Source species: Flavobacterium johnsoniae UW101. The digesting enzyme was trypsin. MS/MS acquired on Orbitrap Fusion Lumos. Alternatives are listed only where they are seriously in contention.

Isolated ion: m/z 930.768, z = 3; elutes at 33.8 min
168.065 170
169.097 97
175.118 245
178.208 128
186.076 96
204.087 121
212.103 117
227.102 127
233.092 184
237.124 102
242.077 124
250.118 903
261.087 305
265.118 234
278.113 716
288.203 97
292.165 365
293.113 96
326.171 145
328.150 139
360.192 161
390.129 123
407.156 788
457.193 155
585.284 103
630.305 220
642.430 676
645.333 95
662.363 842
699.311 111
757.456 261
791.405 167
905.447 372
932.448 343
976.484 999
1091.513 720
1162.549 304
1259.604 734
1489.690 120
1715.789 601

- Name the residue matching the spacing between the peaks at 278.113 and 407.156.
  Difference 129.043, in line with glutamate (E) (residue mass 129.043).

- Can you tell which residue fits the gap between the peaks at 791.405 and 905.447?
  The residue matching the gap of 114.042 is asparagine (N), residue mass 114.043.

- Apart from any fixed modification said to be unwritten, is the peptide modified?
  Yes. To be listed: deamidation on N15.

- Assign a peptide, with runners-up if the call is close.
  * NYEITYYKPETEPAN[+0.9840]ANEPNYIR: very strong, 99%

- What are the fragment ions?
  y1 175.12
y2 288.20
y5 662.36
y6 791.41
y7 905.45
y8 976.48
y9 1091.51
y10 1162.55
y11 1259.60
y11++ 630.31
y13 1489.69
y15 1715.79
b2 278.11
b3 407.16
y5-NH3 645.33
b2-NH3 261.09
b3-NH3 390.13
a2 250.12
PA internal 169.10
PN internal 212.10
PE internal 227.10
TY-CO internal 237.12
TY internal 265.12
YK internal 292.17
YE internal 293.11
PET internal 328.15
PETE internal 457.19